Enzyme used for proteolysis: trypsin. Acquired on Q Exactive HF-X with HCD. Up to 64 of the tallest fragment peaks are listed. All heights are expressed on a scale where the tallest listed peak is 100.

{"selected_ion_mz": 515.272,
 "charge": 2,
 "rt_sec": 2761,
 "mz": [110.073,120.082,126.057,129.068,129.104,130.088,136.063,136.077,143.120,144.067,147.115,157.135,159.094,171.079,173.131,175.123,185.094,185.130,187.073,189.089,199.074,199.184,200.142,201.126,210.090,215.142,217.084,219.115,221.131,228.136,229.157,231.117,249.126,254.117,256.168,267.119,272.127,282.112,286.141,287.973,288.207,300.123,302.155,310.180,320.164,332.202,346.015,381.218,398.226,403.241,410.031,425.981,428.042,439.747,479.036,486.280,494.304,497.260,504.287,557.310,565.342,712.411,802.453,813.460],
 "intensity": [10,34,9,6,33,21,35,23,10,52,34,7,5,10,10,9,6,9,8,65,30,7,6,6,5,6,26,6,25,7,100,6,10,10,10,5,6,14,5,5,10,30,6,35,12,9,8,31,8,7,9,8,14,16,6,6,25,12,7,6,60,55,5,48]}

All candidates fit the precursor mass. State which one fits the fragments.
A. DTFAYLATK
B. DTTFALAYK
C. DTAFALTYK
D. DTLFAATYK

B, i.e. DTTFALAYK.

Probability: 99%
Annotated peaks: {"189.089": "a2", "565.342": "y5", "712.411": "y6", "813.460": "y7", "310.180": "y2", "147.115": "y1", "120.082": "immonium F", "129.104": "y1-18", "381.218": "y3", "199.074": "b2-18", "300.123": "b3-18", "217.084": "b2", "494.304": "y4", "221.131": "int TF-28", "136.077": "immonium Y", "130.088": "y1-17", "320.164": "int TFA", "249.126": "int TF", "256.168": "int ALA", "185.130": "int AL", "332.202": "int FAL", "398.226": "y7-18^2+", "157.135": "int AL-28", "403.241": "int FALA", "219.115": "int FA", "231.117": "int TF-18", "302.155": "int TFA-18"}